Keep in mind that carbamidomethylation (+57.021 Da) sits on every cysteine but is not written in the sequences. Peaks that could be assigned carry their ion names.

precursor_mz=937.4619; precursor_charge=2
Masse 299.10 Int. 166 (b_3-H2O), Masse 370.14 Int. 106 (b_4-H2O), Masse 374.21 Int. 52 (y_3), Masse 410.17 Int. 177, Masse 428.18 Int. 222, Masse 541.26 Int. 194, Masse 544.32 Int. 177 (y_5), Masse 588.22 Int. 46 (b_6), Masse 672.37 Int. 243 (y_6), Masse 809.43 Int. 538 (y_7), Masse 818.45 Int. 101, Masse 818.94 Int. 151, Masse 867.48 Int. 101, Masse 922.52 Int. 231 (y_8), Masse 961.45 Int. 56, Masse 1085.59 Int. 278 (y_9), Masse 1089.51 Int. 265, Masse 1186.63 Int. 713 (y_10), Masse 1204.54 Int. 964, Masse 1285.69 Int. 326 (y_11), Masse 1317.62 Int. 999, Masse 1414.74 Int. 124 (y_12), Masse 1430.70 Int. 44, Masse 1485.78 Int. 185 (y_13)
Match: DNSAAEVTYLHQGIAQR isolated at M+1
Confidence in the match: highly likely
Mods: none; Explained intensity: 49%

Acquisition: Species: Pseudomonas putida KT2440. The sample: strain: PaW85 (KT2440 isogenic); material: whole cells; genotype: rluA deletion; medium: M9 glucose + casamino acids; time: mid-log phase. Cleavage enzyme: trypsin. Which instrument? LTQ Orbitrap XL.